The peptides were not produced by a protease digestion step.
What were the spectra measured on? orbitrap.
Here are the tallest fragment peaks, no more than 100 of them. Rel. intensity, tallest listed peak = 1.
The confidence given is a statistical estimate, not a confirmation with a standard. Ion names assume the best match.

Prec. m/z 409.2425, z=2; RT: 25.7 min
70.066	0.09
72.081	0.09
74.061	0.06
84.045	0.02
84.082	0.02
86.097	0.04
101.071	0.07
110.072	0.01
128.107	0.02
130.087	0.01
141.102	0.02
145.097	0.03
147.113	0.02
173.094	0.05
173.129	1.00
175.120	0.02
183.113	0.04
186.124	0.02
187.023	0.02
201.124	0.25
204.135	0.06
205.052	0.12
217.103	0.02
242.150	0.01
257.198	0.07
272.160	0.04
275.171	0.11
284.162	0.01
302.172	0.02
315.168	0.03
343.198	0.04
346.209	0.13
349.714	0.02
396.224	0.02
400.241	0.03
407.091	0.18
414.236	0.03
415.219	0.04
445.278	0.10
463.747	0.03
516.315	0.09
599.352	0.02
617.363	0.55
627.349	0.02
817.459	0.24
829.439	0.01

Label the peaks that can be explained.
72.081 = immonium V, 74.061 = a1, 84.082 = immonium K-NH3, 130.087 = y1-NH3, 145.097 = int. TA-CO, 147.113 = y1, 173.094 = int. TA, 173.129 = a2, 183.113 = b2-H2O, 186.124 = y2-H2O, 201.124 = b2, 204.135 = y2, 242.150 = int. AVA, 272.160 = int. VTA, 275.171 = y3, 284.162 = b3-H2O, 302.172 = b3, 343.198 = int. TAVA, 346.209 = y4, 349.714 = y8-H2O++, 400.241 = precursor-H2O++, 445.278 = y5, 516.315 = y6, 599.352 = y7-H2O, 617.363 = y7

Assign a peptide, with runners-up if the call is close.
TVTAVAAGK
ID confidence: 99%
Runners-up: none found

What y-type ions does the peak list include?
y1, y2, y3, y4, y5, y6 and y7.

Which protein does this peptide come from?
Tripartite motif-containing protein 2 (TRIM2, Q9C040), residues 106 to 114.

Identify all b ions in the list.
b2 and b3.